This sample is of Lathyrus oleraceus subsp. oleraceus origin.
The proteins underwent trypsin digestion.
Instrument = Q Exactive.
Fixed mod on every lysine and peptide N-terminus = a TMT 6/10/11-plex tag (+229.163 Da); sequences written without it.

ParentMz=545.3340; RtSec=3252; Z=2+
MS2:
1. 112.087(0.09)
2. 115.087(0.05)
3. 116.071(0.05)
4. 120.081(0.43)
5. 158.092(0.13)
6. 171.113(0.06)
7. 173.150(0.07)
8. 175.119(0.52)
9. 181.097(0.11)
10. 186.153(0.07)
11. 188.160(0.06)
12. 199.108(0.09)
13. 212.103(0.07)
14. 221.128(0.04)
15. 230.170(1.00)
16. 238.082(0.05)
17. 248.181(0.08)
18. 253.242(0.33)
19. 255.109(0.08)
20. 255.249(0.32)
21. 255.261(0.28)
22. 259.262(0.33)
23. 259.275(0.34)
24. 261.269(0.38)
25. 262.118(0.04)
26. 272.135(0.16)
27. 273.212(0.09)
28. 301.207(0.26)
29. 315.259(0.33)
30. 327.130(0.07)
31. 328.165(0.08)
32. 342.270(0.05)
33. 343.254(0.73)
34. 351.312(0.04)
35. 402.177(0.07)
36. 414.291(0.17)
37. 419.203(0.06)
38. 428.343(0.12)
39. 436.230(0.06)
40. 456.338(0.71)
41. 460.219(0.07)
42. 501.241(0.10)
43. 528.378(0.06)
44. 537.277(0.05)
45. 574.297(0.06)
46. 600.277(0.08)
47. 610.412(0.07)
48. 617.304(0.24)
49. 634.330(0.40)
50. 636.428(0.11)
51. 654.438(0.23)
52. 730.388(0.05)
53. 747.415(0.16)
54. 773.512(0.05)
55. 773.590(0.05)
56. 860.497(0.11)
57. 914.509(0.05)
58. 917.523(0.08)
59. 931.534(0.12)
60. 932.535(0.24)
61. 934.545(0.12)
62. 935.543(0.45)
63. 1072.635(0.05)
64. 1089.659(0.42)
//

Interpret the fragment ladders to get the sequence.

The neutral mass is 1088.653 Da for the 2+ precursor at m/z 545.3340.

Start at 19.018 (water plus a proton) and follow the y series from the C-terminus:
y1 175.119: +156.101 = R
y3 436.230: +261.111 = maybe F + N; order not shown
y4 537.277: +101.047 = T
y5 634.330: +97.053 = P
y6 747.415: +113.085 = L/I
The last y ion falls 342.25 short of MH+, which corresponds to L/I with the terminal +229.16

We read the b series from the N-terminus, starting from a proton (1.007):
b1 343.254: +342.247 = L/I with the terminal +229.16
b2 456.338: +113.084 = L/I
b4 654.438: +198.100 = maybe P + T; order not shown
Remaining mass between the last b ion and MH+ - H2O: 417.21 = a gap, left open

Partial sequence: LLPT[261.111 Da]R. Read L as L or I.

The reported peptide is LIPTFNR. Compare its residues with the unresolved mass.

261.111 = FN (calculated 261.111)
Whole peptide: calculated 1088.655 Da, measured 1088.653.

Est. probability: 99%
Assigned peaks:
imm R-NH3 112.09
imm F 120.08
y(1)-NH3+ 158.09
y(1)+ 175.12
tag ion 230.17
y(2)-NH3+ 272.14
a(1)+ 315.26
b(1)+ 343.25
y(3)-NH3+ 419.20
a(2)+ 428.34
y(3)+ 436.23
b(2)+ 456.34
int PTFN 460.22
y(4)+ 537.28
y(5)-NH3+ 617.30
y(5)+ 634.33
b(4)-H2O+ 636.43
b(4)+ 654.44
y(6)-NH3+ 730.39
y(6)+ 747.42
prec+ 1089.66